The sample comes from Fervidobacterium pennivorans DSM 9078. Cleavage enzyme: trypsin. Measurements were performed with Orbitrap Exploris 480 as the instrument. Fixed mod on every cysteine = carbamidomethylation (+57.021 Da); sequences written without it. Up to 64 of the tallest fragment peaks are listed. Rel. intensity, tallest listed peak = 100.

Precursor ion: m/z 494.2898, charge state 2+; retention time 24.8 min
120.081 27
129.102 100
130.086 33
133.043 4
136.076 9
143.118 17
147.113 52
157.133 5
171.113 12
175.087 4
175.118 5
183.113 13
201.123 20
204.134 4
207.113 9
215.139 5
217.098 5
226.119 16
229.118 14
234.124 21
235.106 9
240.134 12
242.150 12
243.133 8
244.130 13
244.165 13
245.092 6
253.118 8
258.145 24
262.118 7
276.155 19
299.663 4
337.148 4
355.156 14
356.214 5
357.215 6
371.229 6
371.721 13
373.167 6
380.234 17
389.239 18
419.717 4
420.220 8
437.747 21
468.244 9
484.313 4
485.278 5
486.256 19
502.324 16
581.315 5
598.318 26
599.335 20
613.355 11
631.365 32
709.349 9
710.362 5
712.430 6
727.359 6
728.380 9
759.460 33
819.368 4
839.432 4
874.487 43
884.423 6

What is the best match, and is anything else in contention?
* LDKEILEK - 0.99

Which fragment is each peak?
147.113 y1 | 276.155 y2 | 389.239 y3 | 502.324 y4 | 631.365 y5 | 759.460 y6 | 380.234 y6++ | 874.487 y7 | 437.747 y7++ | 229.118 b2 | 357.215 b3 | 486.256 b4 | 599.335 b5 | 712.430 b6 | 129.102 y1-H2O | 130.086 y1-NH3 | 258.145 y2-H2O | 371.229 y3-H2O | 484.313 y4-H2O | 613.355 y5-H2O | 371.721 y6-NH3++ | 468.244 b4-H2O | 201.123 a2 | 215.139 int. EI-CO | 243.133 int. EI | 244.130 int. DK